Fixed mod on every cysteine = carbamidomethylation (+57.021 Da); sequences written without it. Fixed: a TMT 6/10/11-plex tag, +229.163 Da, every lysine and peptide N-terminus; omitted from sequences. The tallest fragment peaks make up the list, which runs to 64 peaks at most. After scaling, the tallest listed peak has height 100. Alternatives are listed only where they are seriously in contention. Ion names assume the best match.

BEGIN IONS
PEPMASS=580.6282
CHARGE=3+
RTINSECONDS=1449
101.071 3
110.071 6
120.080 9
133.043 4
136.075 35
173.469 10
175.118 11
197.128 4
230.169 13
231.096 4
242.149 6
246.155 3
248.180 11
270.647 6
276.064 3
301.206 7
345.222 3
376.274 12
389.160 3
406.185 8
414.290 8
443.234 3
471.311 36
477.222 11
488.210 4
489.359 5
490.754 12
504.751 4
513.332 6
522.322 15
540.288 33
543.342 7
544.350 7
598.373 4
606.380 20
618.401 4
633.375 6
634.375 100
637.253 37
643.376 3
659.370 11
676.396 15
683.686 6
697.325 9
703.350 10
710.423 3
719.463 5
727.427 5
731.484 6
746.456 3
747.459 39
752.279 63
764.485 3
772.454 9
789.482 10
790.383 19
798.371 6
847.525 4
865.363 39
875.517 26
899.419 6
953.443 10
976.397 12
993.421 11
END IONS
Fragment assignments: y1 +R 175.118; y2 +A 246.155; y3 +C 406.185; y4 +A 477.222; y5 +C 637.253; y6 +D 752.279; y7 +I 865.363; y8 +Q 993.421; b1 +A 301.206; b2 +I 414.290; b3 +G 471.311; b4 +Y 634.375; b5 +L 747.459; b6 +Q 875.517; y3-NH3 389.160; y8-NH3 976.397; y8-H2O++ 488.210; a4 606.380; a5 719.463; a6 847.525; internal LQ 242.149; internal DC 276.064; Q immonium 101.071; C(cam) immonium 133.043; Y immonium 136.075; whole tag 230.169
Best match: AIGYLQIDCACAR
Match confidence: near certain, 99%
PTMs: only the fixed ones
Elemental formula: C71[13C]4H123N20[15N]O22S2
Error: -4.0 ppm
Intensity explained: 63%
Backbone bonds with an ion: 12 of 12
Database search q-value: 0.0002
Protein: Putative GTP-binding protein (CTHT_0052700, G0SDR3)
Protein positions: 44-56
Organism: Chaetomium thermophilum
Observed mass: 1738.863 Da
Stretches of unproven order: none

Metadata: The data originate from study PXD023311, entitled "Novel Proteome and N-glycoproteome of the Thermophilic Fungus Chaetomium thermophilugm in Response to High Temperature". The sample material stems from Thermochaetoides thermophila. Experimental condition: strain: CGMCC 3.17990; material: mycelium; medium: CCM medium; time: 3 days growth; temperature: 30, 50 and 55 °C mixed in one TMT set; fraction: 14. Proteins were subjected to digestion with trypsin. The fragmentation method was HCD, and the measurements were made on Q Exactive Plus.